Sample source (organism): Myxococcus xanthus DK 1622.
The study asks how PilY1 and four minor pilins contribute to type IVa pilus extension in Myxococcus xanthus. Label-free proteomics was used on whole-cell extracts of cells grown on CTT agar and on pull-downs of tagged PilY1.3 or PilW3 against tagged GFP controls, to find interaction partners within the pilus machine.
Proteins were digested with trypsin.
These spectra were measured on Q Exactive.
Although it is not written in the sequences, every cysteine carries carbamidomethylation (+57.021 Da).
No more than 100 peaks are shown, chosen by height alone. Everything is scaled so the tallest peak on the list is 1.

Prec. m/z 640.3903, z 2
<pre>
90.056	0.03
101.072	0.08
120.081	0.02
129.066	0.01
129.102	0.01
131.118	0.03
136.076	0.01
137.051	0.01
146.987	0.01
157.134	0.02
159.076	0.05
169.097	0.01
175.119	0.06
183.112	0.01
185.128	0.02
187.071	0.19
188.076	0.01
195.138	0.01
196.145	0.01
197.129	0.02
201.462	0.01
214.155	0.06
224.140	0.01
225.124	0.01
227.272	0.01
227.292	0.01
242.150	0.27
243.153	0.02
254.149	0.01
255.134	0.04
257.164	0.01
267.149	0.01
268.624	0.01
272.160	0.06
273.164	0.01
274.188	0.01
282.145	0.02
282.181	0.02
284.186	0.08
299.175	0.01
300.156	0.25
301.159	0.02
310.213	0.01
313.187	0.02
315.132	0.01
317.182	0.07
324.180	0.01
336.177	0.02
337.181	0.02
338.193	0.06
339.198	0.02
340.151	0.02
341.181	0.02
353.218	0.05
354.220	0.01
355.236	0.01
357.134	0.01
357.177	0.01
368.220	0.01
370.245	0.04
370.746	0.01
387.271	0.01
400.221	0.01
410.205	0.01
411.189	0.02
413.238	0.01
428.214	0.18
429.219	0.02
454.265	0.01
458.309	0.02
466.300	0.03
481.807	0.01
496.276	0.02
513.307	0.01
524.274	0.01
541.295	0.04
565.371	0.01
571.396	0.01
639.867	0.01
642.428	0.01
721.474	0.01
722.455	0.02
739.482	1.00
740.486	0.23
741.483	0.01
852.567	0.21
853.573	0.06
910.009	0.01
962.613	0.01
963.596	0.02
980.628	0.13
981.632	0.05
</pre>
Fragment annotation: y7 (739.482), internal LQ (242.150), b3 (300.156), y7 isotope (740.486), y8 (852.567), b2 (187.071), b4 (428.214), y9 (980.628), Imm-Q (101.072), y1 (175.119), internal LQ-CO (214.155), a3 (272.160), y8 isotope (853.573), internal PALA (353.218), a2 (159.076), y9 isotope (981.632), y7 2+ (370.245), b5 (541.295), internal PALAI (466.300), y4 (458.309), y7-NH3 (722.455), b3-H2O (282.145), y9-NH3 (963.596), internal AL-CO (157.134), internal ALQ (313.187), b3 isotope (301.159), b4-NH3 (411.189), internal LQ isotope (243.153), internal AL (185.128), internal IPA (282.181), b4 isotope (429.219), internal PA (169.097), b4-H2O (410.205), y2 (274.188), y6 (642.428), a4 (400.221), internal PALAIV (565.371), y5 (571.396), a5 (513.307), y3 (387.271), y7 2+ isotope (370.746), internal LQI (355.236), y2-NH3 (257.164), y7 2nd isotope (741.483), b5-NH3 (524.274), a3 isotope (273.164), internal PALA isotope (354.220), b2 isotope (188.076)
Match: DALQIPALAIVR (prob. 0.99)
Modifications: none; Calculated mass: 1278.7660 Da; Intensity explained: 84%; Bond coverage: 10 of 11; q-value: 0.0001; Protein: Efflux transporter, HAE1 family, MFP subunit (MXAN_5031, Q1D2D7); Precursor neutral mass: 1278.766 Da